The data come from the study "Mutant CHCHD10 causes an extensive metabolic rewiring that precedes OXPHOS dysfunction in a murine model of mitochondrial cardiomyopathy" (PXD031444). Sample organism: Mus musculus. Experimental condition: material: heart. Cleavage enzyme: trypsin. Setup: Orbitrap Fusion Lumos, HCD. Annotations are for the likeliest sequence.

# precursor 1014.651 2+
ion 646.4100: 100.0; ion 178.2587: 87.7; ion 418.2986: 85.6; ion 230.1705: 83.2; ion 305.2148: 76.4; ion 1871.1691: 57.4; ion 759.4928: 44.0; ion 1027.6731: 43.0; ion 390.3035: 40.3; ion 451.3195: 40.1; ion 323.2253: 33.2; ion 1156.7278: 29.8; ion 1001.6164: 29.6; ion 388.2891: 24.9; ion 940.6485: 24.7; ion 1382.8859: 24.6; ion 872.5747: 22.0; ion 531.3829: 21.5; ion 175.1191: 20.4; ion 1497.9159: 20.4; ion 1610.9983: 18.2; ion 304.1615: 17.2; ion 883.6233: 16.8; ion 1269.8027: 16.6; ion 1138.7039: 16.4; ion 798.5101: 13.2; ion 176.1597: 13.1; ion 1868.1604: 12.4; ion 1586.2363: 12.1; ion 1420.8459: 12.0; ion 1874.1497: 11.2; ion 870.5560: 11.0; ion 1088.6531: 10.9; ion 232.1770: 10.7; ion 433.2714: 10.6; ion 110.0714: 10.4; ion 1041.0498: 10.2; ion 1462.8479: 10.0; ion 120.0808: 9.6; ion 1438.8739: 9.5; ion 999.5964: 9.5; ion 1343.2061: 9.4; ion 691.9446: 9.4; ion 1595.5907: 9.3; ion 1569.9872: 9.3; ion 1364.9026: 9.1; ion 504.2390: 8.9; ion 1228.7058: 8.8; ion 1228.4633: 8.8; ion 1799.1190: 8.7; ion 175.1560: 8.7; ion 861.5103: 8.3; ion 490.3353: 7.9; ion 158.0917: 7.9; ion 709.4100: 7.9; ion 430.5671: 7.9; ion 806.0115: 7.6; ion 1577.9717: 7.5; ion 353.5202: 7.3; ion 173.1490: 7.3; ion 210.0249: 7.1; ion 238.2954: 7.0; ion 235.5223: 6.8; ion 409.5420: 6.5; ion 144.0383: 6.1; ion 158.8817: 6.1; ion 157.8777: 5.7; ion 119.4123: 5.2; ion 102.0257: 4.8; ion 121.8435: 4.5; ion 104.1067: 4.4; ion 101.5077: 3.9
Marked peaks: 305.2148: whole tag; 390.3035: a1+; 418.2986: b1+; 451.3195: y1+; 531.3829: b2+; 646.4100: b3+; 691.9446: y7++; 759.4928: b4+; 872.5747: b5+; 883.6233: y2+; 940.6485: y3+; 1001.6164: b6+; 1027.6731: y4+; 1088.6531: b7+; 1138.7039: y5-H2O+; 1156.7278: y5+; 1269.8027: y6+; 1382.8859: y7+; 1497.9159: y8+; 1577.9717: b9+; 1610.9983: y9+
Matches:
  [+304.2071]-ILDLIESGK[+304.2071]K[+304.2071] (firm)
Molecular formula: C74[13C]21H165N15[15N]6O25 | Calculated mass: 2027.2812 Da | Intensity explained: 50% | Cleavages seen: 9 of 9 | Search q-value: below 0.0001 | Protein match: Aldehyde dehydrogenase 1A1 (Aldh1a1, P24549) | Taxon: Mus musculus | Observed mass: 2027.287 Da | Stretches of unproven order: none